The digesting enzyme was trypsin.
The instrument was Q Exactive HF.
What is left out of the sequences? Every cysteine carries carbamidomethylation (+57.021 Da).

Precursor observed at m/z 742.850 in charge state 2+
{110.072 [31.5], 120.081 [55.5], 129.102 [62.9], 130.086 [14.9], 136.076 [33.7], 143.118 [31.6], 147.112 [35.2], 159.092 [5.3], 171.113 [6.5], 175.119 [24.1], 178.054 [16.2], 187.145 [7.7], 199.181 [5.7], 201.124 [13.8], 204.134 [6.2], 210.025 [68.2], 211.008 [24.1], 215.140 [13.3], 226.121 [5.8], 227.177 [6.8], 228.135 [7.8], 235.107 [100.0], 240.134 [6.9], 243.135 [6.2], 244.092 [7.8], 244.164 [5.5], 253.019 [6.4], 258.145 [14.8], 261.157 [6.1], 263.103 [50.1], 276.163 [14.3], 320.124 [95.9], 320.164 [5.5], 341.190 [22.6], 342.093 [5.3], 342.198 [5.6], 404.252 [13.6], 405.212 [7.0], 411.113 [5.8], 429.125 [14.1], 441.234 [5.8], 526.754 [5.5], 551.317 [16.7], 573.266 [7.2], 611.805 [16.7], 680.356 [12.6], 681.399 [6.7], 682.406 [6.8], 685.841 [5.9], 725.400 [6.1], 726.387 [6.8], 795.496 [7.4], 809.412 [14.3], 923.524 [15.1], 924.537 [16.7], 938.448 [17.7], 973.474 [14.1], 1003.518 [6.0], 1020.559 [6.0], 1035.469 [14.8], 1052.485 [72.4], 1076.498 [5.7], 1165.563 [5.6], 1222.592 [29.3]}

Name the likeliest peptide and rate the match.
DFGIQEDEFKEK 99%

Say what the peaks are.
235.107 [a2], 320.124 [b3], 1052.485 [y8], 129.102 [y1-H2O], 120.081 [Imm-F], 263.103 [b2], 147.112 [y1], 143.118 [internal GI-CO], 1222.592 [y10], 611.805 [y10^2], 551.317 [y4], 130.086 [y1-NH3], 1035.469 [y8-NH3], 258.145 [y2-H2O], 404.252 [y3], 680.356 [y5], 405.212 [internal EFK], 171.113 [internal GI], 1165.563 [y9], 526.754 [y8^2]

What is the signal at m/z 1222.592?
m/z 1222.592, ion y10, the last 10 residues (GIQEDEFKEK), charge 1+.

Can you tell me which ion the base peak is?
The annotation at m/z 235.107 is a2, which stands for the first 2 residues (DF), charge 1+, minus CO.

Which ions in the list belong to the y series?
y1, y3, y4, y5, y8, y9 and y10.

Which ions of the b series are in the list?
b2 and b3.